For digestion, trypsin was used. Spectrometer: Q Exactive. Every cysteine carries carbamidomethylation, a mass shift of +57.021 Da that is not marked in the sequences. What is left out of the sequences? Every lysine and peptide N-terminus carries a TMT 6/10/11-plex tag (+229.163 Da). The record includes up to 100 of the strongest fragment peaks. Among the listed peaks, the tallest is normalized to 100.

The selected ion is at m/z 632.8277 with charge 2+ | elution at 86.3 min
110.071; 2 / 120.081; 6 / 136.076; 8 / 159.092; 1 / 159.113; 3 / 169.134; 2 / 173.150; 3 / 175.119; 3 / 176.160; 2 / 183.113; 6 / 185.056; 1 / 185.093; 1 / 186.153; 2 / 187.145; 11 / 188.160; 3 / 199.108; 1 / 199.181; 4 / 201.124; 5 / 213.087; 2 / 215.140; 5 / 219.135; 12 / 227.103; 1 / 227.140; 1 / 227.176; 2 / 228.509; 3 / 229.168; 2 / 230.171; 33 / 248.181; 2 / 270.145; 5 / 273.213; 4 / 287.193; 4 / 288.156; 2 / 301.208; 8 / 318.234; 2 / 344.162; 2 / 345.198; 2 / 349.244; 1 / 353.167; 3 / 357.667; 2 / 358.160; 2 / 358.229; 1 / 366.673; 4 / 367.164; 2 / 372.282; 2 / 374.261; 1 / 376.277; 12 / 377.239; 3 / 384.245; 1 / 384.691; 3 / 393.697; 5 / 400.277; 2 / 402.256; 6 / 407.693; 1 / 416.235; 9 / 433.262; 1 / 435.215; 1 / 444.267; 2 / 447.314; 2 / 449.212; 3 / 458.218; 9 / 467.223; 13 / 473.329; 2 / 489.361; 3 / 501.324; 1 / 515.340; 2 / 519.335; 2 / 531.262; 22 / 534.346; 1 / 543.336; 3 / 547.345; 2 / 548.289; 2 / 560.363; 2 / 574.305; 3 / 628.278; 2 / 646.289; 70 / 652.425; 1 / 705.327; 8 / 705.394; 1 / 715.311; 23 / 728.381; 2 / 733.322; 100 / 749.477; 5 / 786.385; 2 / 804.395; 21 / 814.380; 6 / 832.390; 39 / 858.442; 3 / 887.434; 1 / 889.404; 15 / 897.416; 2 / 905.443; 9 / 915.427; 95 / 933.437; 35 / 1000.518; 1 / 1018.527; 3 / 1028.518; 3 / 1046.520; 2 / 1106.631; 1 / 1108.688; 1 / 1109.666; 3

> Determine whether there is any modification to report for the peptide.
No, there is none to report.

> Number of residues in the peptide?
It has 10 residues.

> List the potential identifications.
ADDDSVTIIS
Estimated probability: 99%

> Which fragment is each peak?
187.145 [internal TI-CO], 199.181 [internal II-CO], 201.124 [y2-H2O+], 215.140 [internal TI], 219.135 [y2+], 227.176 [internal II], 230.171 [cleaved tag], 270.145 [internal SVT-H2O], 273.213 [a1+], 288.156 [internal SVT], 301.208 [b1+], 416.235 [b2+], 433.262 [y4+], 531.262 [b3+], 628.278 [b4-H2O+], 646.289 [b4+], 705.327 [a5+], 715.311 [b5-H2O+], 733.322 [b5+], 804.395 [a6+], 814.380 [b6-H2O+], 832.390 [b6+], 905.443 [a7+], 915.427 [b7-H2O+], 933.437 [b7+], 1018.527 [a8+], 1028.518 [b8-H2O+], 1046.520 [b8+]

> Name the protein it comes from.
Small ribosomal subunit protein RACK1 (ASC1, P38011), residues 162 to 171.

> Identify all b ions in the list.
b1, b2, b3, b4, b5, b6, b7 and b8.

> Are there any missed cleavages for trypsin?
No site was missed.

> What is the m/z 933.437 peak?
m/z 933.437 is identified as b7+, representing the first 7 residues (ADDDSVT), charge 1+.